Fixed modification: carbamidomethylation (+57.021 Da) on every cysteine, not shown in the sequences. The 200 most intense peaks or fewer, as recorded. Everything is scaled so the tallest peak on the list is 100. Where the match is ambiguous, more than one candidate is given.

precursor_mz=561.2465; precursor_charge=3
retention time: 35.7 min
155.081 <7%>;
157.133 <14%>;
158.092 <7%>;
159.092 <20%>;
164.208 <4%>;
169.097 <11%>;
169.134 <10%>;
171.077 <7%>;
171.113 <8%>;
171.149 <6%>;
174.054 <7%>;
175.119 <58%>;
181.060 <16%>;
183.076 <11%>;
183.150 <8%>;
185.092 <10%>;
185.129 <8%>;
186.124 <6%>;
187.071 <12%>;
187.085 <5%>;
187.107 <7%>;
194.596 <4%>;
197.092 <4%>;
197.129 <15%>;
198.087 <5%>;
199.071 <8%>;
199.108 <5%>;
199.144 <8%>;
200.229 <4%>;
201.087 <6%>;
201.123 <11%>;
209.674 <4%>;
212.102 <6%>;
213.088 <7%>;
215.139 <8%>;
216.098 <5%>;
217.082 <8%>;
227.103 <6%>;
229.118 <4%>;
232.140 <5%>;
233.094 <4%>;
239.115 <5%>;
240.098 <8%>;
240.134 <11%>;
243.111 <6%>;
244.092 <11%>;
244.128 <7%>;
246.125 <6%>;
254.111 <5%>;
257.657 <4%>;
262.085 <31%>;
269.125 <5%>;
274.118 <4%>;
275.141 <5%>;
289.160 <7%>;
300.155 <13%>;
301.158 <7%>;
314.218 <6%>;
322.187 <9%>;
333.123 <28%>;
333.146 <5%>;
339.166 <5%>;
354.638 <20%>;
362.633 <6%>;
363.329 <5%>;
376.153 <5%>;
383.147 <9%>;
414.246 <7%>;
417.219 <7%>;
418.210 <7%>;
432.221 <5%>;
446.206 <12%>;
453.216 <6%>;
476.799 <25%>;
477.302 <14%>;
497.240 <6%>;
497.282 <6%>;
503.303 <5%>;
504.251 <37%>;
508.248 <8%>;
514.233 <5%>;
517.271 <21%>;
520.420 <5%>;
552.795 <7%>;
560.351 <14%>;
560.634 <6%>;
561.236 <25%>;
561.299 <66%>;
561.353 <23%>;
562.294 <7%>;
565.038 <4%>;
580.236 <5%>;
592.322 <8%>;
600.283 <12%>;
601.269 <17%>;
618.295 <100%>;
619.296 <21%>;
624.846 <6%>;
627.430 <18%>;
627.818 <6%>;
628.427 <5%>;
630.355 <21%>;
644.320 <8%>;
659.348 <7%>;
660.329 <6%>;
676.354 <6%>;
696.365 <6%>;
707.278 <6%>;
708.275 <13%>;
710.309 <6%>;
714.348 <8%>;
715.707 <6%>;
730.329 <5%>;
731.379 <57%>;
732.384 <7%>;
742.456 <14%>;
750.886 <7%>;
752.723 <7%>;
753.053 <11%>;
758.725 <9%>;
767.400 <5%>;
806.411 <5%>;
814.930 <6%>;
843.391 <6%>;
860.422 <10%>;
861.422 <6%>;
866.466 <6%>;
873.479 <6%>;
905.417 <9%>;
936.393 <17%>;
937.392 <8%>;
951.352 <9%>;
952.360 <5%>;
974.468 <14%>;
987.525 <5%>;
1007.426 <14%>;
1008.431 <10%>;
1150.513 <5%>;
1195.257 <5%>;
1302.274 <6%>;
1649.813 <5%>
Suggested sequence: NM(+15.99)AIDM(+15.99)GNEIGSQNR - 99%
Modifications: oxidation on M2 and oxidation on M6
Precursor mass error: -1.1 ppm
Explained intensity: 15%
Observed mass: 1680.718 Da
Ion assignments: 158.092 y1-NH3, 175.119 y1, 198.087 b2-CH4SO, 262.085 b2, 269.125 b3-CH4SO, 289.160 y2, 333.123 b3, 417.219 y3, 418.210 a4, 446.206 b4, 504.251 y4, 708.275 b6, 974.468 y9
Apparently also in the isolation window: QPRDPVNDKLVNER (3+), giving 517.271 y4, 630.355 y5, 873.479 y7, 987.525 y8

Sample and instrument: The study covers Homo sapiens and Doryteuthis pealeii. Multi-protease digestion for abundance proteomics, phosphopeptide enrichment, and solvent-shift protein stability assays; LC-MS/MS on an Orbitrap Exploris 480. Protease for the digest: trypsin. Instrument = Orbitrap Exploris 480; fragmentation = HCD.